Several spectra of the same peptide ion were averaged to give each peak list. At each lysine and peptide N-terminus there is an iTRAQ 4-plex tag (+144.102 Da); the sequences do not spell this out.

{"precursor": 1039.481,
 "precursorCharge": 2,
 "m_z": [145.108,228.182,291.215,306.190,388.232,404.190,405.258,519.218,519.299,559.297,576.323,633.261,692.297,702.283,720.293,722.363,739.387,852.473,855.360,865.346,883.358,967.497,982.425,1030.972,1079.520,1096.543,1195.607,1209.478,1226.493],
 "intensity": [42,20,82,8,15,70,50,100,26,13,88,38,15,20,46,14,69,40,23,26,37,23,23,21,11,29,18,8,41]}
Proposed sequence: SGDDNSYVEDIYGNNK 0.99
PTMs: only the fixed ones | Matched intensity: 97%
Fragment assignments: tag ion 145.108; y_1 291.215; y_2-NH3 388.232; b_3 404.190; y_2 405.258; b_4 519.218; y_3 519.299; y_4-NH3 559.297; y_4 576.323; b_5 633.261; a_6 692.297; b_6-H2O 702.283; b_6 720.293; y_5-NH3 722.363; y_5 739.387; y_6 852.473; a_7 855.360; b_7-H2O 865.346; b_7 883.358; y_7 967.497; b_8 982.425; precursor-NH3++ 1030.972; y_8-NH3 1079.520; y_8 1096.543; y_9 1195.607; b_10-NH3 1209.478; b_10 1226.493

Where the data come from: The sample analysed here came from Plasmodium falciparum. Ions fragmented via HCD.